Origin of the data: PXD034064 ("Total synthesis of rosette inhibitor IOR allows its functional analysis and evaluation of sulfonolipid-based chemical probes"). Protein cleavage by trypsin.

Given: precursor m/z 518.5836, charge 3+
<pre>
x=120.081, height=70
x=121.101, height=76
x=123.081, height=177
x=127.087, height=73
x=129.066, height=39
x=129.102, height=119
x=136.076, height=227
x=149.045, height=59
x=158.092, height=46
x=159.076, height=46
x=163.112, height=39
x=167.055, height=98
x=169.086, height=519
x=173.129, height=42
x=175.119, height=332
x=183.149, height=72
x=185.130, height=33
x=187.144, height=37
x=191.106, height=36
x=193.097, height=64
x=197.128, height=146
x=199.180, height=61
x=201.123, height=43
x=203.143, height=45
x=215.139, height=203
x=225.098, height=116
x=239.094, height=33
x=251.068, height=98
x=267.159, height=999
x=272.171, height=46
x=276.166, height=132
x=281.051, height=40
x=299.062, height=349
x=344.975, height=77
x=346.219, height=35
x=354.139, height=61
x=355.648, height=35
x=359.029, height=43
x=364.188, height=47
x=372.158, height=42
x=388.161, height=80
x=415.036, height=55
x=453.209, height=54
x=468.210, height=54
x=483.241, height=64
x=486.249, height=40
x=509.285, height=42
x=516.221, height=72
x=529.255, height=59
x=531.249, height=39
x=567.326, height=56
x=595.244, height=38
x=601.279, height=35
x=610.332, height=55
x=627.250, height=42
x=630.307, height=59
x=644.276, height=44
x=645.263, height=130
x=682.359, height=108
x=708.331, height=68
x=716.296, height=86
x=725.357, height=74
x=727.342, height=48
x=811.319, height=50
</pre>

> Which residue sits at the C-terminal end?
Arginine, written R.

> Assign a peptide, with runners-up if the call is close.
* SHYQEAIDTYK(carb)R [90%]

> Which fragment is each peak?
{"175.119": "y1", "346.219": "y2", "509.285": "y3", "610.332": "y4", "725.357": "y5", "225.098": "b2", "388.161": "b3", "516.221": "b4", "645.263": "b5", "716.296": "b6", "158.092": "y1-NH3", "708.331": "y5-NH3", "627.250": "b5-H2O", "136.076": "imm Y"}

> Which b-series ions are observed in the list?
b2, b3, b4, b5 and b6.

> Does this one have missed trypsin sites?
Missed sites: 0.

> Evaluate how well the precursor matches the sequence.
Computed m/z 518.5829, giving +1.3 ppm error.

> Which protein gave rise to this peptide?
TTC26 protein (PTSG_00565, F2TWU6, Salpingoeca rosetta), residues 166 to 177.